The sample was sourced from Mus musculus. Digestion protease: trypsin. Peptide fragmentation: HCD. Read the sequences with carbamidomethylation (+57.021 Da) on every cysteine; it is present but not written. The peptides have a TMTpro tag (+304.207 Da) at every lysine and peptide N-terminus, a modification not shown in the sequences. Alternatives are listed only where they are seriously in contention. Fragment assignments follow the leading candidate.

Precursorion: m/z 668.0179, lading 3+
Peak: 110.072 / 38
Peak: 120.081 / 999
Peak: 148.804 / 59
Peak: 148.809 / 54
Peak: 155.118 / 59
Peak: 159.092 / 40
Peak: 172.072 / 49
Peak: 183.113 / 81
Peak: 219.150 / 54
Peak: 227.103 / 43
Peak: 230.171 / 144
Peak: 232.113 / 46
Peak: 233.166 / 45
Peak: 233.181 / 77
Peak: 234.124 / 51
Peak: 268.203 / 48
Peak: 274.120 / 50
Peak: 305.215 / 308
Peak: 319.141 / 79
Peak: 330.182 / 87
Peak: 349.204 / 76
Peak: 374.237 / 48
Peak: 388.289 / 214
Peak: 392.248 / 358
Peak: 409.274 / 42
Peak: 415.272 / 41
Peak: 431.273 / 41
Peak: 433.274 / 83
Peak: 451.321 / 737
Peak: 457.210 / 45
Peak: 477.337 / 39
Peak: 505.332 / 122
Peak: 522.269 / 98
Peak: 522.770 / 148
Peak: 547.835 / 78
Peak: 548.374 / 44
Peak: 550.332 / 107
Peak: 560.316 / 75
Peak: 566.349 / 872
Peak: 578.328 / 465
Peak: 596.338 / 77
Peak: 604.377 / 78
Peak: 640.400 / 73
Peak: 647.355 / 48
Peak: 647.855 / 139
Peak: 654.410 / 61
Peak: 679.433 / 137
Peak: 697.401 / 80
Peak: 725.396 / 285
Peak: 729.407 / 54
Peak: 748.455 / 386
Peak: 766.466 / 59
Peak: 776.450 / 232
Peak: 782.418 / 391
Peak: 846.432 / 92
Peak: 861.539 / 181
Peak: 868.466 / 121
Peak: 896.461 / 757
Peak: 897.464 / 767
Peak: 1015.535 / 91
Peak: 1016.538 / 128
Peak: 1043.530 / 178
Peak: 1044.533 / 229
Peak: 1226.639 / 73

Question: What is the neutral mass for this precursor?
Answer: The neutral mass is 2001.032 Da, from (m/z − 1.00728) × 3.

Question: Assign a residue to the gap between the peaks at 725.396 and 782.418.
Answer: With a residue mass of 57.021, glycine (G) matches the gap of 57.022.

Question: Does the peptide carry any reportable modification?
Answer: Yes, namely phosphorylation on S8.

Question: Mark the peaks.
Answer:
mz,ion
451.321,y1 +K
566.349,y2 +D
679.433,y3 +L
846.432,y4 +S[Phospho]
392.248,b1 +S
578.328,b2 +W
725.396,b3 +F
782.418,b4 +G
896.461,b5 +N
1043.530,b6 +F
748.455,y4-H3PO4
861.539,y5-H3PO4
431.273,y5-H3PO4^2+
560.316,b2-H2O
550.332,a2
697.401,a3
868.466,a5
1015.535,a6
172.072,int(GN)
319.141,int(FGN)
120.081,imm F
159.092,imm W
305.215,cleaved tag
897.464,b5 isotope
1044.533,b6 isotope

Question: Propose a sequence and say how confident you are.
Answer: SWFGNFIS[Phospho]LDK
Conf.: very strong

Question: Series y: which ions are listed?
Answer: y1, y2, y3 and y4.

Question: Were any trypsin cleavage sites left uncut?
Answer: No.